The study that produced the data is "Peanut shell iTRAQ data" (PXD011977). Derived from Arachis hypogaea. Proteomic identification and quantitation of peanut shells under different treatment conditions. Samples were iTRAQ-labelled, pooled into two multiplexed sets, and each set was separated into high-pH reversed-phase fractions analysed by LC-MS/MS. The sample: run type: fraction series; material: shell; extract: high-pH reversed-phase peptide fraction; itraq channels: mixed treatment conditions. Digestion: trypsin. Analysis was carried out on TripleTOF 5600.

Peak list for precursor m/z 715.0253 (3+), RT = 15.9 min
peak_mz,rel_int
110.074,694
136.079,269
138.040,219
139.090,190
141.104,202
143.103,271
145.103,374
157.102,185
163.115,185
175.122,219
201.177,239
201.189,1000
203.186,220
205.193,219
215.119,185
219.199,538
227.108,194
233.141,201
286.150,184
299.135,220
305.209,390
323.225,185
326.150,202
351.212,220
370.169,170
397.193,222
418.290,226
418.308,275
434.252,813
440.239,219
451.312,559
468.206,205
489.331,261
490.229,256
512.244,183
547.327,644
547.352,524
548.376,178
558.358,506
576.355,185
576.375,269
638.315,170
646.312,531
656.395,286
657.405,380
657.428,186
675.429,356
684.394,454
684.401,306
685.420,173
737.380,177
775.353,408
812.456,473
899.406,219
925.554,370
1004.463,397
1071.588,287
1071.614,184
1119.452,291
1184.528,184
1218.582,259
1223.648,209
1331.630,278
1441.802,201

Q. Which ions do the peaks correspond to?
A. y1+ +R at 175.122, y4+ +EEG at 490.229, y6+ +GV at 646.312, y7+ +E at 775.353, y9+ +TQ at 1004.463, y11+ +VD at 1218.582, y12+ +L at 1331.630, b1+ +[+304.2054]-E at 434.252, b3+ +LH at 684.401, b4+ +Q at 812.456, b5+ +L at 925.554, y5-H2O++ at 286.150, b8-NH3+ at 1223.648, a3+ at 656.395, immonium H at 110.074

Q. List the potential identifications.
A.
#1 [+304.2054]-ELHQLVDTQEGVEEGR [0.99]